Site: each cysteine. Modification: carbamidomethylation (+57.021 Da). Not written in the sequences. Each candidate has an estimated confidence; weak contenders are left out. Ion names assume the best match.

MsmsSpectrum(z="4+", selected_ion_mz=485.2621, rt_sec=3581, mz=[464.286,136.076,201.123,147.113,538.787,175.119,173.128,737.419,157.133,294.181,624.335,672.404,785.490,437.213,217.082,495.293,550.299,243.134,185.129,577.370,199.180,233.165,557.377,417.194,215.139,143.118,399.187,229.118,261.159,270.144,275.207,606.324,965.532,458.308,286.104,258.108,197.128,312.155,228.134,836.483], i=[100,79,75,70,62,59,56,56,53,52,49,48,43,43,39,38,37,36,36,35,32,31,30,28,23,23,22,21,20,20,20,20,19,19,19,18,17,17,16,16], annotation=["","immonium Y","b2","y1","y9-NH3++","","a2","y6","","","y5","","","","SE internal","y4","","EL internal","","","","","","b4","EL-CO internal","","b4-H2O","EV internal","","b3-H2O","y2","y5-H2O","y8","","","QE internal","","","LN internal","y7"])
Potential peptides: {"LSSELNSLQEVLEGYKK as its M+1 isotope": "98%"}
Modifications: none
Elemental formula: C85H141N21O30
Monoisotopic mass: 1936.0153 Da
Bonds covered: 9 of 16
Observed mass: 1937.019 Da (M+1 peak)

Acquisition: This one is from Capra hircus. The digest was prepared with trypsin. Analysis was carried out on Q Exactive HF.